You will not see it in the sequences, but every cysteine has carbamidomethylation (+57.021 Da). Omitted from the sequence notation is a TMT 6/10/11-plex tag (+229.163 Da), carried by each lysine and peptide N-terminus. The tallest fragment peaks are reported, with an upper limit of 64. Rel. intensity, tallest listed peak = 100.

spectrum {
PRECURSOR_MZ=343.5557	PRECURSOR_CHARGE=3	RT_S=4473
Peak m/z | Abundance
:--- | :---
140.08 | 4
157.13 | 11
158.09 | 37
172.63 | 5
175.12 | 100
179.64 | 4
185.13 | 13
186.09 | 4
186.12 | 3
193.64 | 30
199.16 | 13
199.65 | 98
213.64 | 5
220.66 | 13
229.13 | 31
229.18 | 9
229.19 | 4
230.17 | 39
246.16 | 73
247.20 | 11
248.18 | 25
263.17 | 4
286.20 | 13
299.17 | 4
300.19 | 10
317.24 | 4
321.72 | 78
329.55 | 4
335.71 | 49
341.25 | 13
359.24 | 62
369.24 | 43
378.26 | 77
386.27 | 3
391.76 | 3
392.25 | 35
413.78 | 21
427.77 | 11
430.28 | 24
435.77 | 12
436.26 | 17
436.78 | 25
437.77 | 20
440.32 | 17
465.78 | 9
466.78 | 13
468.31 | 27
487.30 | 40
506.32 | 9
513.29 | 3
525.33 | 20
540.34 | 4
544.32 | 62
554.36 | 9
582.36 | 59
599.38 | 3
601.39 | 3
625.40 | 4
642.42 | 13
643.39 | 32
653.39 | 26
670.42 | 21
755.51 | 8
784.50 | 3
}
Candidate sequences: {"RVGGALAR": "99%"}
Molecular formula: C41[13C]4H82N15[15N]O11
Error: -0.1 ppm
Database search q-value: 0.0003
Precursor neutral mass: 1027.645 Da
Stretches of unproven order: none
Peak labels:
y1+ +R	175.12
y2+ +A	246.16
y3+ +L	359.24
y4+ +A	430.28
y5+ +G	487.30
y6+ +G	544.32
y7+ +V	643.39
b1+ +R	386.27
b1++	193.64
b4+ +VGG	599.38
b4++	300.19
b5+ +A	670.42
b5++	335.71
b6++ +L	392.25
b7++ +A	427.77
y1-NH3+	158.09
y2-NH3+	229.13
b2-NH3+	468.31
b3-NH3+	525.33
b3-NH3++	263.17
b4-NH3+	582.36
b5-NH3+	653.39
a5+	642.42
internal-AL-CO	157.13
internal-AL	185.13
internal-GGA	186.09
internal-GGAL	299.17
cleaved tag	230.17

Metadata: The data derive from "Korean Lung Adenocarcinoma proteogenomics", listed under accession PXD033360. Taxonomy: Homo sapiens. The sample: material: lung tissue; clinical group: never-smoker lung adenocarcinoma without EGFR or ALK alteration; extract: tryptic peptides, high-pH reversed-phase fraction, global proteome; fraction: 23. For digestion, trypsin was used. The measurements used Q Exactive as the mass spectrometer and HCD for fragmentation.